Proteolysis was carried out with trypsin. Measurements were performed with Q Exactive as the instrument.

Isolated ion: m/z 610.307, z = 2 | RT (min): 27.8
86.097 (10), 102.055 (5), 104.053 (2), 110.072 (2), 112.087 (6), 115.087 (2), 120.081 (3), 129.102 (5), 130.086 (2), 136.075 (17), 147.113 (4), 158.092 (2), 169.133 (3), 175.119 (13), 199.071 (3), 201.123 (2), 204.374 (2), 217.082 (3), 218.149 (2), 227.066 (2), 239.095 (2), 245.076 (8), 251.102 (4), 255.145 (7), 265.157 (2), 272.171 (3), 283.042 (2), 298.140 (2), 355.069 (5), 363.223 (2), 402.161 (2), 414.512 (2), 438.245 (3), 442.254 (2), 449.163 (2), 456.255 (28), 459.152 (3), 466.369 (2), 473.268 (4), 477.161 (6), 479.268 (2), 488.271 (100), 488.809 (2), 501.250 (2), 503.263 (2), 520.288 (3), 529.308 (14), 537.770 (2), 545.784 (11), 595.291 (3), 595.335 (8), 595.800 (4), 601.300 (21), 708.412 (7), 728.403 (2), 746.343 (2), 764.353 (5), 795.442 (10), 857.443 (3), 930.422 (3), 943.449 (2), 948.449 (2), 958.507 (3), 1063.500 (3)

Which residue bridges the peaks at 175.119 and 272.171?
The observed gap, 97.052, agrees with the residue mass of proline (P), 97.053.

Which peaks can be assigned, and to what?
ion	m/z
immonium L/I	86.097
a1	102.055
immonium R-NH3	112.087
immonium Y	136.075
y1-NH3	158.092
y1	175.119
int. SL	201.123
a2	217.082
b2-H2O	227.066
b2	245.076
int. YS	251.102
y2-NH3	255.145
y2	272.171
y6^2+	363.223
y4-H2O	438.245
y4	456.255
b4-H2O	477.161
y8-H2O^2+	479.268
y8^2+	488.271
int. YSLR	520.288
y9^2+	545.784
y5-NH3	595.335
precursor-H2O^2+	601.300
y6-NH3	708.412
b6-H2O	746.343
b6	764.353
y7-NH3	795.442
b8-H2O	930.422
b8	948.449
y8-NH3	958.507

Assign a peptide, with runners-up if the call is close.
  EDYSLRPSPR: 99%

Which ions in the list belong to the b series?
b2, b6 and b8.